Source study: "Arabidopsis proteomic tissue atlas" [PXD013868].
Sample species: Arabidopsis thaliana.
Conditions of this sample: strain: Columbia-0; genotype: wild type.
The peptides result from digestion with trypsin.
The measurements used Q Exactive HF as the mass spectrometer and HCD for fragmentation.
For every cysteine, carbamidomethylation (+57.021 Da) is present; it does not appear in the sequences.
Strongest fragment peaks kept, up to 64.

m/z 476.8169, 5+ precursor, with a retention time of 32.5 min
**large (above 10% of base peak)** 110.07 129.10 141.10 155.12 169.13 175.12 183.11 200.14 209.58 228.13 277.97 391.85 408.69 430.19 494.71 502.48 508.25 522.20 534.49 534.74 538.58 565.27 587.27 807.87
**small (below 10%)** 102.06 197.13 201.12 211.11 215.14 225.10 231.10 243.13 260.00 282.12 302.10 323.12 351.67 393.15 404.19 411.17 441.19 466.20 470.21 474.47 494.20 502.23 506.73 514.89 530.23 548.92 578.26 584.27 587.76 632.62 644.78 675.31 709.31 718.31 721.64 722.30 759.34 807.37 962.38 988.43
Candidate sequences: {"NLEEGSHPVEN(deam)GKGDGGHGGFER": "98%"}
Theoretical neutral mass: 2379.0476 Da
Mass error: +0.2 ppm
Explained intensity: 55%
Bonds covered: 14 of 22
Observed mass: 2379.048 Da
Fragment assignments: {"200.14": "a(2)", "565.27": "y(5)", "494.71": "y(10)²⁺", "391.85": "y(12)³⁺", "110.07": "immonium H", "538.58": "y(16)³⁺", "408.69": "y(8)²⁺", "587.27": "y(12)²⁺", "807.87": "y(16)²⁺+i", "430.19": "y(13)³⁺", "508.25": "y(4)", "175.12": "y(1)", "169.13": "int. PV-CO", "228.13": "b(2)", "807.37": "y(16)²⁺", "302.10": "int. EN(deam)G", "351.67": "y(6)²⁺", "211.11": "b(2)-NH3", "718.31": "y(21)³⁺", "102.06": "immonium E", "709.31": "y(14)²⁺", "197.13": "int. PV", "644.78": "y(13)²⁺", "441.19": "int. PVEN(deam)", "282.12": "int. GSH", "675.31": "y(20)³⁺", "584.27": "y(17)³⁺", "215.14": "int. LE-CO", "988.43": "y(10)", "243.13": "int. LE", "411.17": "int. EGSH", "225.10": "int. SH", "466.20": "y(9)²⁺"}